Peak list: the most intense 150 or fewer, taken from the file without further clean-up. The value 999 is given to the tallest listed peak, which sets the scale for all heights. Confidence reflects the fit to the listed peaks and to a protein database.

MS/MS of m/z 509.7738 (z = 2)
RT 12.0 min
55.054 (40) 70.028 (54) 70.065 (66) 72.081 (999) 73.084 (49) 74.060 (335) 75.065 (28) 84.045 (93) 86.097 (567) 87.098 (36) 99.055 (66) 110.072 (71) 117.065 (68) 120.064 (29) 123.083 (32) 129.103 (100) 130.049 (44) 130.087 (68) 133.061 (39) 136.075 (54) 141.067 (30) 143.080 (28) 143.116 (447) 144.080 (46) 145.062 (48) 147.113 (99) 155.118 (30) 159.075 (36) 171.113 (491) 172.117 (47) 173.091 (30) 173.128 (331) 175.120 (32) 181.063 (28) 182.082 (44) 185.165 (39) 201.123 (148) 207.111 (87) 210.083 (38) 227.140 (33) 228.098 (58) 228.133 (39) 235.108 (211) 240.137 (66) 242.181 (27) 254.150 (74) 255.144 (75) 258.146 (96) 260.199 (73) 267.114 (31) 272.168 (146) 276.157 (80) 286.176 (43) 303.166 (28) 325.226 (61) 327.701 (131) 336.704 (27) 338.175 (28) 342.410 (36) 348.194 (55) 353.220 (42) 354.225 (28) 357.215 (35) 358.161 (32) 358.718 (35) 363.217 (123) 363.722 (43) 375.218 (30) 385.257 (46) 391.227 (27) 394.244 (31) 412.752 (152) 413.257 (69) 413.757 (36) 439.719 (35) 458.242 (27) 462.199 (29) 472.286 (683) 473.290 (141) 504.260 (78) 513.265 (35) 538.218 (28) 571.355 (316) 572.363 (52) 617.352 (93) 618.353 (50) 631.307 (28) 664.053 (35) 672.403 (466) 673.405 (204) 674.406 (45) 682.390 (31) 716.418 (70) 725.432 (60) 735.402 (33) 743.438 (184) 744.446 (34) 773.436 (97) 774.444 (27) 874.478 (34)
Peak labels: Imm-V at 72.081; Imm-L/I at 86.097; Imm-T at 74.060; y1-H2O at 129.103; y1 at 147.113; y7 at 773.436; internal TGV at 258.146; Imm-E-H2O at 84.045; y5 at 617.352; y4 at 504.260; y2 at 260.199; y6 at 716.418; a2 at 117.065; y1-NH3 at 130.087; b3-H2O at 228.098; y5 13C at 618.353; Imm-V 13C at 73.084; b2 at 145.062; y3-H2O at 357.215; y6++ at 358.718; y8 at 874.478; internal IED at 358.161; y3 at 375.218; Imm-T 13C at 75.065; y7 13C at 774.444
Best hit: GSTGVIEDIK
Estimated confidence: fairly confident, 95%
Could also be: n/a
Chemical formula: C43H75N11O17
Calculated mass: 1017.5342 Da
Matched intensity: 33%
Backbone bonds with an ion: 8 of 9
Neutral mass: 1017.533 Da
Specificity: one end was not made by the enzyme

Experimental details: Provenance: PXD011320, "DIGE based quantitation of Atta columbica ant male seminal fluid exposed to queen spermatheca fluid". Protease: trypsin. Analysis was carried out on 6550 iFunnel Q-TOF LC/MS.